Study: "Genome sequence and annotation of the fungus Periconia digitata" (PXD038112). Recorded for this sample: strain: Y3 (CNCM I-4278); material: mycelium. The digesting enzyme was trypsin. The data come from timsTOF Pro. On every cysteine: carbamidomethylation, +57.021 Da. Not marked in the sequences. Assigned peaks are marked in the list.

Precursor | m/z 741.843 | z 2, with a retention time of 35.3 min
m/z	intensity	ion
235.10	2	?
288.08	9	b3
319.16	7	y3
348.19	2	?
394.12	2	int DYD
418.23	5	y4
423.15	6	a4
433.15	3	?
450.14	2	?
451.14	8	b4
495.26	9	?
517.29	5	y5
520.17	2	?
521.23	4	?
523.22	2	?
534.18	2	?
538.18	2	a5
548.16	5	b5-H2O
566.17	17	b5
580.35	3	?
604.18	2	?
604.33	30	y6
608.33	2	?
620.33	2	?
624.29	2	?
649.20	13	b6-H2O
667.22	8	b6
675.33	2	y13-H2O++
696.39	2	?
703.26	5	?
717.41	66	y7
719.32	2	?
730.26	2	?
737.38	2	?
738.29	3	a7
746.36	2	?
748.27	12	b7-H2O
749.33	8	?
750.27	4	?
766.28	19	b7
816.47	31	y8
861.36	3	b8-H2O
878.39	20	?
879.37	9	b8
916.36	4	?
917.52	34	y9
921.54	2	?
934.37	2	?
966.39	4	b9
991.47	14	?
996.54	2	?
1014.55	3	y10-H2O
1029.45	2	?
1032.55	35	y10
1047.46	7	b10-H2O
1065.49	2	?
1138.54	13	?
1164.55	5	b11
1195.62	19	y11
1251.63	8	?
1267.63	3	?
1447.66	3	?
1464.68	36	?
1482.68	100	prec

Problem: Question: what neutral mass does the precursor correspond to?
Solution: 1481.671 Da = 2 × (m/z − 1.00728).

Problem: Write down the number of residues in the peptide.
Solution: The peptide has 14 residues.

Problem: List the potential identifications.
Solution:
1) N(deam)GDYDTVLSVVGDK (99%)

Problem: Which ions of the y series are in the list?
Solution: y3, y4, y5, y6, y7, y8, y9, y10 and y11.